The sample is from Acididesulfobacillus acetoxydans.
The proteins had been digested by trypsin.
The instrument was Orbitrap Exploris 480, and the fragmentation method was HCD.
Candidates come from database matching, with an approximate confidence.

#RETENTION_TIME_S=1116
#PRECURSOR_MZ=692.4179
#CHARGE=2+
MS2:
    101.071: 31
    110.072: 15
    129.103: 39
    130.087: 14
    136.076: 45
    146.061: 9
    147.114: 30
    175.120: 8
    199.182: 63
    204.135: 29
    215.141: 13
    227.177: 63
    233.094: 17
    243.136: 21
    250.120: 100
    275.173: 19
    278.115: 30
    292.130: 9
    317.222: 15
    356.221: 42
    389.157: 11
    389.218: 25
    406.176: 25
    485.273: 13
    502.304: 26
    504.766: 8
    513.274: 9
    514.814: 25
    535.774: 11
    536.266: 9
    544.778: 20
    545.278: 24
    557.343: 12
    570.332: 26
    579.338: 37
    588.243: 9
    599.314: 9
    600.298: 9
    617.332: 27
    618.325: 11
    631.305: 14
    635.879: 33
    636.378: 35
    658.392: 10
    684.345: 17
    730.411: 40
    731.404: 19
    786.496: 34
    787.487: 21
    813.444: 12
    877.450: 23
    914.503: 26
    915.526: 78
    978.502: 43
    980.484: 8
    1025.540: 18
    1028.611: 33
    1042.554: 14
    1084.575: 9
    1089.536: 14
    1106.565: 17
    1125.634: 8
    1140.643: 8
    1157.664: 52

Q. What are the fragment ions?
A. 147.114 (y1), 317.222 (y3), 786.496 (y8), 915.526 (y9), 1028.611 (y10), 514.814 (y10 2+), 1157.664 (y11), 579.338 (y11 2+), 635.879 (y12 2+), 227.177 (b2), 356.221 (b3), 129.103 (y1-H2O), 130.087 (y1-NH3), 1140.643 (y11-NH3), 570.332 (y11-H2O 2+), 199.182 (a2), 636.378 (y12 2+ iso1)

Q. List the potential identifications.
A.
1) ILEIEGNKAVGIK [firm]
Probably mixed in: NYQTM(ox)LDLNAGK/2 at m/z 692.34, with 204.135 (y2), 275.173 (y3), 278.115 (b2), 389.218 (y4), 406.176 (b3), 502.304 (y5), 617.332 (y6), 877.450 (y8), 978.502 (y9), 1106.565 (y10)